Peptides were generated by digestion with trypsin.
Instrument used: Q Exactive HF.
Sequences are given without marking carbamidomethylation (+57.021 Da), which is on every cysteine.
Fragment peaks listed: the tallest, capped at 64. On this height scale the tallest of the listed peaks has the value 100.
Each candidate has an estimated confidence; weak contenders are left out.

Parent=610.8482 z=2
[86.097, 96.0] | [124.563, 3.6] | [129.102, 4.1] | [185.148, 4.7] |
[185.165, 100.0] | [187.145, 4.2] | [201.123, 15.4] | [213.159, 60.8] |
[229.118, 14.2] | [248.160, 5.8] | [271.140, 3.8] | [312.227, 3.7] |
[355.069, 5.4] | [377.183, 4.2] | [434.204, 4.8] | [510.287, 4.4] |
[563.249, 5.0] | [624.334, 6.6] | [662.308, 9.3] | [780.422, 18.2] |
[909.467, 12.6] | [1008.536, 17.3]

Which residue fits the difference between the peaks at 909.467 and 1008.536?
Subtraction gives 99.069, which matches the residue mass of valine (V) (99.068).

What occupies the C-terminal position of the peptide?
It is lysine (K).

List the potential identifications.
VIVEGVNYVTK (99%)

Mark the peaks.
86.097	L/I immonium
129.102	y1-H2O
185.165	a2
201.123	internal VT
213.159	b2
229.118	internal VE
248.160	y2
271.140	internal GVN
312.227	b3
377.183	internal VNY
434.204	internal GVNY
510.287	y4
624.334	y5
780.422	y7
909.467	y8
1008.536	y9